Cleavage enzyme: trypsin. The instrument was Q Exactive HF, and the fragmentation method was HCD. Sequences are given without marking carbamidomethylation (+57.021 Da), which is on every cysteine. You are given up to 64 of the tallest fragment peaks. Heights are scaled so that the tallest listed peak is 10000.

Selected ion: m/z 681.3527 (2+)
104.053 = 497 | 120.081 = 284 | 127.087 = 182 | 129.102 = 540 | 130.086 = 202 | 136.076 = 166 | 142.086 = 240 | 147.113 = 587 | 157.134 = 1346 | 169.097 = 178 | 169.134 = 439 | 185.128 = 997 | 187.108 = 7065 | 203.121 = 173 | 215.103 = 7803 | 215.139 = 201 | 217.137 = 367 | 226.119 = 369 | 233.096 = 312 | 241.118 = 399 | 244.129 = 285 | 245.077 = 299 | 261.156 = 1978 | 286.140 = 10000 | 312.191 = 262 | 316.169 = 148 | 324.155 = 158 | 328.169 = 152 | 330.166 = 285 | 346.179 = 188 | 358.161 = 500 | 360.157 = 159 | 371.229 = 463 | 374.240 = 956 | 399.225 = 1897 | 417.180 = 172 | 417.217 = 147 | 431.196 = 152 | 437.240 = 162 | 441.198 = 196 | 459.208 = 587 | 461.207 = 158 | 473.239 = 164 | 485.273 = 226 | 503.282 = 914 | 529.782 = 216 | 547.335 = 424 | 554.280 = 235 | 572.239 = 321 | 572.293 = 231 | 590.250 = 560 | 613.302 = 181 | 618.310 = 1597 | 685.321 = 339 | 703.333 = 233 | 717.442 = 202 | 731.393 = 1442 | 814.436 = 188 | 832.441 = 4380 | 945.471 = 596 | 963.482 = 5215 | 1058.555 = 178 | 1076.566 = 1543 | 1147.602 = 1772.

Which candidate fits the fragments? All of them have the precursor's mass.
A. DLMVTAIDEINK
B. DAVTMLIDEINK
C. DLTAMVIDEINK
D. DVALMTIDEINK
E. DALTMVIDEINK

D (DVALMTIDEINK).

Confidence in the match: 99%
Marked peaks: 104.053 -> Imm-M, 129.102 -> y1-H2O, 130.086 -> y1-NH3, 147.113 -> y1, 157.134 -> internal AL-CO, 185.128 -> internal AL, 187.108 -> a2, 215.103 -> b2, 215.139 -> internal TI, 233.096 -> internal MT, 244.129 -> y2-NH3, 245.077 -> internal DE, 261.156 -> y2, 286.140 -> b3, 316.169 -> internal ALM, 328.169 -> internal LMT-H2O, 330.166 -> internal TID, 346.179 -> internal LMT, 358.161 -> internal IDE, 371.229 -> a4, 374.240 -> y3, 399.225 -> b4, 417.217 -> internal ALMT, 459.208 -> internal TIDE, 461.207 -> internal MTID, 473.239 -> y8-H2O^2+, 485.273 -> y4-H2O, 503.282 -> y4, 529.782 -> y9-H2O^2+, 613.302 -> b6-H2O, 618.310 -> y5, 731.393 -> y6, 814.436 -> y7-H2O, 832.441 -> y7, 945.471 -> y8-H2O, 963.482 -> y8, 1058.555 -> y9-H2O, 1076.566 -> y9, 1147.602 -> y10